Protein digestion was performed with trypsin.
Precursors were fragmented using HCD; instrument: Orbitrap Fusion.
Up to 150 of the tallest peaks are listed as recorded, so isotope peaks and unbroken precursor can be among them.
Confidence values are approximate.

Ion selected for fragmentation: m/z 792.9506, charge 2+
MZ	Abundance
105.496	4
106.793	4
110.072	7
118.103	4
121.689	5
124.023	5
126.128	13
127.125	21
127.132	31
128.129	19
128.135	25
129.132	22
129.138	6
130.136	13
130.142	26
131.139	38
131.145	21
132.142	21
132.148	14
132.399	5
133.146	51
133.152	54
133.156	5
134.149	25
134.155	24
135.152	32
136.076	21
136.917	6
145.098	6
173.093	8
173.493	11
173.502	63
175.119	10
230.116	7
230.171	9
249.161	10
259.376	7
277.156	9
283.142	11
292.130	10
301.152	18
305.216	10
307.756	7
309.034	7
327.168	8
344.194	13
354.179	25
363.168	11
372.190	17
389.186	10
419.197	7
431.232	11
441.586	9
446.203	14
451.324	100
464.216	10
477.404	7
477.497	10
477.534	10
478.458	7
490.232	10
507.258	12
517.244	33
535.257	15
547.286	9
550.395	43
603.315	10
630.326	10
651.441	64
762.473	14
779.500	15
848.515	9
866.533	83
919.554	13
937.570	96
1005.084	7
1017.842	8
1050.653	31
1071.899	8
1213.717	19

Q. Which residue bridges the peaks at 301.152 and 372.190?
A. A difference of 71.038 is observed; it matches alanine (A), residue mass 71.037.

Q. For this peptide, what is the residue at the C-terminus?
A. Lysine (K).

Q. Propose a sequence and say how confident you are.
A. ATAGAYIASQTVK(+304.21)
Estimated confidence: 99%

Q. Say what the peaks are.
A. 451.324 [y1], 550.395 [y2], 651.441 [y3], 779.500 [y4], 866.533 [y5], 937.570 [y6], 1050.653 [y7], 1213.717 [y8], 173.093 [b2], 301.152 [b4], 372.190 [b5], 535.257 [b6], 762.473 [y4-NH3], 848.515 [y5-H2O], 919.554 [y6-H2O], 283.142 [b4-H2O], 354.179 [b5-H2O], 517.244 [b6-H2O], 630.326 [b7-H2O], 145.098 [a2], 344.194 [a5], 507.258 [a6], 230.116 [QT internal], 249.161 [YI-CO internal], 277.156 [YI internal], 292.130 [GAY internal], 363.168 [AGAY internal], 136.076 [immonium Y], 305.216 [intact tag], 126.128 [reporter], 127.125 [reporter], 127.132 [reporter], 128.129 [reporter], 128.135 [reporter], 129.132 [reporter], 129.138 [reporter], 130.136 [reporter], 130.142 [reporter], 131.139 [reporter], 131.145 [reporter], 132.142 [reporter], 132.148 [reporter], 133.146 [reporter], 133.152 [reporter], 133.156 [reporter], 134.149 [reporter], 134.155 [reporter], 135.152 [reporter]